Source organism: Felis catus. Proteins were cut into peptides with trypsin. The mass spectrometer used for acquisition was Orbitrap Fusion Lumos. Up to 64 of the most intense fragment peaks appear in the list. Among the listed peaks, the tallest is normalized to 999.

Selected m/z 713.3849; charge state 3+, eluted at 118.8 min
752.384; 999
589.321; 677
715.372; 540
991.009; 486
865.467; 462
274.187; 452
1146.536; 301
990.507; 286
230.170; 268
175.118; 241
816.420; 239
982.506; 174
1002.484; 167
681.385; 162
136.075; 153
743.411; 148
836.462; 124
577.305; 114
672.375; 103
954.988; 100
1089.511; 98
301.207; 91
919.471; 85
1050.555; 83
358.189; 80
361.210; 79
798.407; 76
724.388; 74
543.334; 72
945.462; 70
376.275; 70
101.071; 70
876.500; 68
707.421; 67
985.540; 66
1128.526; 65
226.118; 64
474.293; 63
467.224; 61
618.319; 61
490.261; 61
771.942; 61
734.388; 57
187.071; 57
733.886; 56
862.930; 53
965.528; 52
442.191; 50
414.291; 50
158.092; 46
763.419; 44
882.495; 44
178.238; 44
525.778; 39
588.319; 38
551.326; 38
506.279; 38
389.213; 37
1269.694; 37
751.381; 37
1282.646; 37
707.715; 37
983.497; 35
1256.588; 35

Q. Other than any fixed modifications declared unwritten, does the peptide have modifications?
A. Yes, report a TMT 6/10/11-plex tag on the N-terminus and a TMT 6/10/11-plex tag on K9.

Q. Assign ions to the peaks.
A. imm. Y at 136.075 | y1-17 at 158.092 | y1 at 175.118 | intact tag at 230.170 | b1 at 301.207 | b2 at 414.291 | y3 at 467.224 | b3 at 543.334 | y7^2 at 577.305 | b4 at 672.375 | b9^2 at 707.421 | y10^2 at 733.886 | y10^2+i at 734.388 | b5 at 743.411 | b10^2 at 771.942 | y11^2 at 798.407 | b11^2 at 836.462 | y12^2 at 862.930 | y13^2 at 919.471 | b13^2 at 982.506 | b7 at 985.540 | y8 at 1282.646

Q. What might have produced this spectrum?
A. [+229.1629]-ALEEALEAK[+229.1629]EEYER (confident)

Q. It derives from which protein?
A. Myosin heavy chain 10 (MYH10, A0ABI7Z1Y0), residues 1512 to 1525.

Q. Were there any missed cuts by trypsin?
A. Missed cleavage count: 1; located after K9.

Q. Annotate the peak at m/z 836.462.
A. m/z 836.462 = b11^2; the first 11 residues (ALEEALEAKEE), charge 2+.

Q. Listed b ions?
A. b1, b2, b3, b4, b5, b7, b9, b10, b11 and b13.